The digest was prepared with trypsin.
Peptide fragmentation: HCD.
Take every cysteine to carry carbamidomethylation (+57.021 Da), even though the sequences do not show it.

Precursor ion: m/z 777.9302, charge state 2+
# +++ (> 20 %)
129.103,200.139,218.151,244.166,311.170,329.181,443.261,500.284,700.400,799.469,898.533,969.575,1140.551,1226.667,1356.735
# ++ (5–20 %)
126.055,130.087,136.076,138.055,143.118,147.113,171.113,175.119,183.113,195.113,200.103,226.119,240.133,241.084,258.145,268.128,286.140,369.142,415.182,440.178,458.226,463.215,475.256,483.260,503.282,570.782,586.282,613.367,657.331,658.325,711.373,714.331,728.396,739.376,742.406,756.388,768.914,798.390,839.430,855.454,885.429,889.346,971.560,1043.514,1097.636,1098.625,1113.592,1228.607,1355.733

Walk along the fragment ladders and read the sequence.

The precursor is at m/z 777.9302, its charge is 2+, and its neutral mass is 1553.846 Da.

y ladder, read from the C-terminal end, beginning with water plus a proton (19.018):
y1 147.113: +128.095 = K
y2 218.151: +71.038 = A
y4 443.261: +225.110 = a gap consistent with P + Q
y5 500.284: +57.023 = G
y6 613.367: +113.083 = L/I
y7 700.400: +87.033 = S
y8 799.469: +99.069 = V
y9 898.533: +99.064 = V
y10 969.575: +71.042 = A
y11 1097.636: +128.061 = Q
y12 1226.667: +129.031 = E
Taking the last y ion from MH+ leaves 328.19 = unidentified residues

b fragments, read from the N-terminus, starting with one proton (1.007):
b2 200.139: +199.132 = a gap consistent with A + K
b3 329.181: +129.042 = E
b4 458.226: +129.045 = E
b5 586.282: +128.056 = Q
b6 657.331: +71.049 = A
b7 756.388: +99.057 = V
b8 855.454: +99.066 = V

So far the sequence reads <199.132>EEQAVVSLG<225.110>AK, with masses in place of the unread parts. L is written for L/I.

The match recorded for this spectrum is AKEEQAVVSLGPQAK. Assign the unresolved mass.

199.132 Da is AK, whose residues add up to 199.132.
225.110 Da is PQ, whose residues add up to 225.111.
The whole peptide comes to 1553.841 Da, against 1553.846 measured.

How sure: confident, 99%
Ion assignments:
- 129.103: y1-H2O
- 130.087: y1-NH3
- 143.118: int AV-CO
- 147.113: y1
- 171.113: int AV
- 183.113: b2-NH3
- 200.103: int QA
- 200.139: b2
- 218.151: y2
- 226.119: int PQ
- 240.133: int KE-H2O
- 258.145: int KE
- 311.170: b3-H2O
- 329.181: b3
- 443.261: y4
- 458.226: b4
- 483.260: y5-NH3
- 500.284: y5
- 586.282: b5
- 613.367: y6
- 657.331: b6
- 700.400: y7
- 728.396: a7
- 742.406: y14²⁺
- 756.388: b7
- 768.914: precursor-H2O²⁺
- 799.469: y8
- 855.454: b8
- 898.533: y9
- 969.575: y10
- 1097.636: y11
- 1226.667: y12
- 1355.733: y13
- 1356.735: y13 M+1